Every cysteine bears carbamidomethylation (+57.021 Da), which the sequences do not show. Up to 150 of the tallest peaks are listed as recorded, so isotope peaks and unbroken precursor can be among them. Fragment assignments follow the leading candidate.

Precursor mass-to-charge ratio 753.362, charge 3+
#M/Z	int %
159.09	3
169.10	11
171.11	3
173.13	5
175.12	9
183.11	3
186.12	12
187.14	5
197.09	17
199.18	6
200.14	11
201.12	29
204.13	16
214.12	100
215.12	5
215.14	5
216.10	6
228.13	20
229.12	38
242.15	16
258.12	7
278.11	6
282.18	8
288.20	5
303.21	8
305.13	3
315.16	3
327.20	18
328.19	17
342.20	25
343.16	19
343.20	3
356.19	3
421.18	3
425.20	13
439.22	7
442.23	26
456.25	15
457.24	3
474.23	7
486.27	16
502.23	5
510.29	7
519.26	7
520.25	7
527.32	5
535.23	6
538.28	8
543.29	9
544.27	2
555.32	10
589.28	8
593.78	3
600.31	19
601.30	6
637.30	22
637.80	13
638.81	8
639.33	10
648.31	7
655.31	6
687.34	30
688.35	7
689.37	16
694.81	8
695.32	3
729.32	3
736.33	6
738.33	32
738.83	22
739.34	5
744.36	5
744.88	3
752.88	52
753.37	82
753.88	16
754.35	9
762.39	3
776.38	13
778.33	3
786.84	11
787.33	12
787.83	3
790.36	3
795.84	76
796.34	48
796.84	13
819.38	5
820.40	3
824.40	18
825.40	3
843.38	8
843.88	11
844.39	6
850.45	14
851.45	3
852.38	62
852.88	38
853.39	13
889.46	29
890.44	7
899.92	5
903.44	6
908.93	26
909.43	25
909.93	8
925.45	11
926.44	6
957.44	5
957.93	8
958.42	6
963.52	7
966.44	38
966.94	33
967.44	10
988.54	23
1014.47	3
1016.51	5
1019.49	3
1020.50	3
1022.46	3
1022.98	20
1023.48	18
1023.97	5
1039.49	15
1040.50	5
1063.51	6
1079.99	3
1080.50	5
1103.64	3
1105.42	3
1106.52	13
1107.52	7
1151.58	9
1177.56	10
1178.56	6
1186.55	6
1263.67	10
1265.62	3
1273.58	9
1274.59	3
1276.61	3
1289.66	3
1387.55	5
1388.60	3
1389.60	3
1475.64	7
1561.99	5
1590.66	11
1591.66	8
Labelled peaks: b2 at 214.12, y16²⁺ at 795.84, y17²⁺ at 852.38, y16²⁺ M+1 at 796.34, LD internal at 229.12, y19²⁺ at 966.44, y17²⁺ M+1 at 852.88, y19²⁺ M+1 at 966.94, y15²⁺ at 738.33, y8 at 687.34, LD-CO internal at 201.12, b4 at 442.23, y18²⁺ at 908.93, LDL internal at 342.20, y18²⁺ M+1 at 909.43, y13²⁺ at 637.30, y15²⁺ M+1 at 738.83, NL internal at 228.13, y20²⁺ at 1022.98, NLD internal at 343.16, y7 at 600.31, y20²⁺ M+1 at 1023.48, b3 at 327.20, y9 at 824.40, b2-NH3 at 197.09, y5 at 486.27, y2 at 204.13, NLDL internal at 456.25, y11 at 1039.49, y16²⁺ M+2 at 796.84, b4-NH3 at 425.20, y13²⁺ M+1 at 637.80, y17²⁺ M+2 at 853.39, y16-NH3²⁺ at 787.33, a2 at 186.12, y10 at 925.45, NL-CO internal at 200.14, y17-NH3²⁺ at 843.88, y16-H2O²⁺ at 786.84, y16 at 1590.66, y19²⁺ M+2 at 967.44, b5 at 555.32, y13 at 1273.58, y6 at 543.29, b5-NH3 at 538.28, y14²⁺ at 694.81, y17-H2O²⁺ at 843.38, y19-NH3²⁺ at 957.93, y16 M+1 at 1591.66, y18²⁺ M+2 at 909.93, y8 M+1 at 688.35, y15 at 1475.64, y11²⁺ at 520.25, y17-NH3²⁺ M+1 at 844.39, NT internal at 216.10, y12 at 1186.55, y19-NH3²⁺ M+1 at 958.42, y21²⁺ M+1 at 1080.50, y15²⁺ M+2 at 739.34, y18-H2O²⁺ at 899.92, y19-H2O²⁺ at 957.44, y11 M+1 at 1040.50, a5 at 527.32, y3-NH3 at 315.16, y9 M+1 at 825.40, y13 M+1 at 1274.59, y14²⁺ M+1 at 695.32, y16-NH3²⁺ M+1 at 787.83, y14 at 1388.60, LDL internal M+1 at 343.20, y21²⁺ at 1079.99, y11-NH3 at 1022.46, y12²⁺ at 593.78, y15-H2O²⁺ at 729.32, y14 M+1 at 1389.60
Candidate peptides: {"VNLDLIDSDSFNTHSGGPGQGK": "confident, 99%"}
Mods: none
Formula: C95H148N28O36
Calculated mass: 2257.0611 Da
Share of listed intensity explained: 66%
Backbone bonds with an ion: 18 of 21
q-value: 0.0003
Taxon: Psylliodes chrysocephalus
Observed mass: 2257.064 Da
Order taken from the database: P18-Q20, G21-K22

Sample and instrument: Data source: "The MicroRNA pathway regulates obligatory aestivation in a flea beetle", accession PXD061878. organism=Psylliodes chrysocephalus. Enzymatic digestion was performed using trypsin. Mass spectrometer Q Exactive, fragmentation HCD.